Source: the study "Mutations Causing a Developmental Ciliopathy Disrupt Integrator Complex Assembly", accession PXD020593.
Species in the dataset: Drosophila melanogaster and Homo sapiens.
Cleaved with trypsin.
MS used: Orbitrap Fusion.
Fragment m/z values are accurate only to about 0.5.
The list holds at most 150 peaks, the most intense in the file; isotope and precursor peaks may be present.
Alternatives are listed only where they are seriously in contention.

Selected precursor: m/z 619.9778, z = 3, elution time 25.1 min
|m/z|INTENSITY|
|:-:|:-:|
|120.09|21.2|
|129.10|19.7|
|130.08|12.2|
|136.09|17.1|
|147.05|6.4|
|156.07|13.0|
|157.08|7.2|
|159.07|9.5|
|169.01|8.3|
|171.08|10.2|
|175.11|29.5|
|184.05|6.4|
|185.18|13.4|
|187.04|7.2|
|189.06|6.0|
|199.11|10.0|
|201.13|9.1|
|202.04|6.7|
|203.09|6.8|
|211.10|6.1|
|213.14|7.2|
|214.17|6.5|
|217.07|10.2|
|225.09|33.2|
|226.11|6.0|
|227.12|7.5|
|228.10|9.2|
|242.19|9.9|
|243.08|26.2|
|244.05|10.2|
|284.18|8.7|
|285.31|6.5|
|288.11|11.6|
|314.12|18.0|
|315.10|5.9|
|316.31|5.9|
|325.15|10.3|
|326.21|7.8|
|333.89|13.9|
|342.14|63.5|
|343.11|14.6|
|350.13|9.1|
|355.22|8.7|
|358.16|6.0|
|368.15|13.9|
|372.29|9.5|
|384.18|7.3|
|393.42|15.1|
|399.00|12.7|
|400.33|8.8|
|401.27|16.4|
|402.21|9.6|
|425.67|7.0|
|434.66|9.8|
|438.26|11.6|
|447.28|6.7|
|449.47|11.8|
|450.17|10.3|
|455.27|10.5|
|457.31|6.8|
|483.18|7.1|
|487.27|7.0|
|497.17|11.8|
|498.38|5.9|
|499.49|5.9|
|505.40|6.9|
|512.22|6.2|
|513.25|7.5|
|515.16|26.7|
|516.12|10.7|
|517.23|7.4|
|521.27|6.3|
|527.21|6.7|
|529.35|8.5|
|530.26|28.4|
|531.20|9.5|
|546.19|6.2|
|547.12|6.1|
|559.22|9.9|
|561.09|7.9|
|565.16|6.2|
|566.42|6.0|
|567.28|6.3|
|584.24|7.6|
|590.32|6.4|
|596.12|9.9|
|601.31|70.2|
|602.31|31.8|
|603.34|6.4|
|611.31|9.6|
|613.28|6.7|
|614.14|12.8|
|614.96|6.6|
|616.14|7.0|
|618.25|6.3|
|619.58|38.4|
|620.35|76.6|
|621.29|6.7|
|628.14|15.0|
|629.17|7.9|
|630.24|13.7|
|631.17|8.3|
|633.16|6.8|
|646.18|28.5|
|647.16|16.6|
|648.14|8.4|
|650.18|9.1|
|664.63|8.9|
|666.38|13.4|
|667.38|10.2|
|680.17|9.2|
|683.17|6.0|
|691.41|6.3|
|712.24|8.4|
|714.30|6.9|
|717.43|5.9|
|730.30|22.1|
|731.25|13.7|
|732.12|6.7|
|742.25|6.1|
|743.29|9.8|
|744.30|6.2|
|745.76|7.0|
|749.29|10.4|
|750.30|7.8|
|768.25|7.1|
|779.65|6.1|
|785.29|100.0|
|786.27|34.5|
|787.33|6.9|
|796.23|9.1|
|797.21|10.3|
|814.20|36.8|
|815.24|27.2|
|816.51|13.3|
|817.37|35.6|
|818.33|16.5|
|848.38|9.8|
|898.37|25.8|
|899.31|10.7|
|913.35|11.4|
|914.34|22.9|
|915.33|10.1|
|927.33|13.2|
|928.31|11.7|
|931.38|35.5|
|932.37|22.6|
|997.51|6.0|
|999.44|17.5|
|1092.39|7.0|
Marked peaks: 120.09: imm(F) | 175.11: y1 | 203.09: a2 | 288.11: y2 | 368.15: b3 | 372.29: b6(2+) | 384.18: y3-NH3 | 401.27: y3 | 497.17: b4-H2O | 515.16: b4 | 516.12: b4 isotope | 521.27: b9(2+) | 530.26: y4 | 531.20: y4 isotope | 584.24: y5-NH3 | 601.31: y5 | 602.31: y5 isotope | 628.14: b5-H2O | 646.18: b5 | 664.63: b12(2+) | 730.30: y6 | 731.25: y6 isotope | 743.29: b6 | 814.20: b7 or y14(2+) | 817.37: y7 | 818.33: y7 isotope | 927.33: b8 | 931.38: y8 | 932.37: y8 isotope
Matches:
  ETHFMPAINSEAELLR, probability 99%
Elemental formula: C81H128N22O26S
Precursor mass error: +1.3 ppm
Bond coverage: 12 of 15
Residues the ladder does not order: E1-H3, A7-I8